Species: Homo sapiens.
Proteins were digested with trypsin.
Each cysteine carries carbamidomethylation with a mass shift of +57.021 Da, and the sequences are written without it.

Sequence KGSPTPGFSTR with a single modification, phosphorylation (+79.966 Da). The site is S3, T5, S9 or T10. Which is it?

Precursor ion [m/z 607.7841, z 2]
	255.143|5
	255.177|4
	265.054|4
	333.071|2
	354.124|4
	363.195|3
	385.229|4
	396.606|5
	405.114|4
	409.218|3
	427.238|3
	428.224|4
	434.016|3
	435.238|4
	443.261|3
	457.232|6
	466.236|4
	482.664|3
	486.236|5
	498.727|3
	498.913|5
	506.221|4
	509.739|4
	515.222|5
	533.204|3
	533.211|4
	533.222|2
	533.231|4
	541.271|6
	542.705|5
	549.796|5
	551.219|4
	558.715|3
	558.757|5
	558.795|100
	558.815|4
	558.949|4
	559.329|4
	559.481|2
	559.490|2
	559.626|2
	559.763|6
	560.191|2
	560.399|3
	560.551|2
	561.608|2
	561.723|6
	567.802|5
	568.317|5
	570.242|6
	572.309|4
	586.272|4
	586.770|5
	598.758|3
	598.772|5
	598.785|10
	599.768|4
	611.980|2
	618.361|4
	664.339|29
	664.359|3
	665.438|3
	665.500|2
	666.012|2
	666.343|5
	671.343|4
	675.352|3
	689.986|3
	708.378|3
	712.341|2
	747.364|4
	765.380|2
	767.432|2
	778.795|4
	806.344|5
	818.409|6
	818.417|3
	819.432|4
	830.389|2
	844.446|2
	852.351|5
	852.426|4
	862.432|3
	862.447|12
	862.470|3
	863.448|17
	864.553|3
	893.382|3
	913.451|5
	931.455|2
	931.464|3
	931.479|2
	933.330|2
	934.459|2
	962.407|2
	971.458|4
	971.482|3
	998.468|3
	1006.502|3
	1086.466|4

A fit to y(7) at 765.380 and y(8) at 862.447 is obtained with S3 and not with T5. Ion(s) y(6) at 664.339, b(8) at 852.351 and y(8) at 862.447: match for S3, no match for S9. What is seen for y(6) at 664.339, b(8) at 852.351 and y(8) at 862.447 fits S3 and does not fit T10. The site turns out to be S3: KGS[Phospho]PTPGFSTR.

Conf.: confident, 98%
Matched peaks: 363.195 y(3); 664.339 y(6); 765.380 y(7); 862.447 y(8); 515.222 y(9)++; 1086.466 y(10); 551.219 b(5); 852.351 b(8); 747.364 y(7)-H2O; 844.446 y(8)-H2O; 931.464 y(9)-H3PO4; 466.236 y(9)-H3PO4++; 506.221 y(9)-H2O++; 255.143 b(3)-H3PO4; 533.211 b(5)-H2O; 558.795 prec-H3PO4++; 598.772 prec-H2O++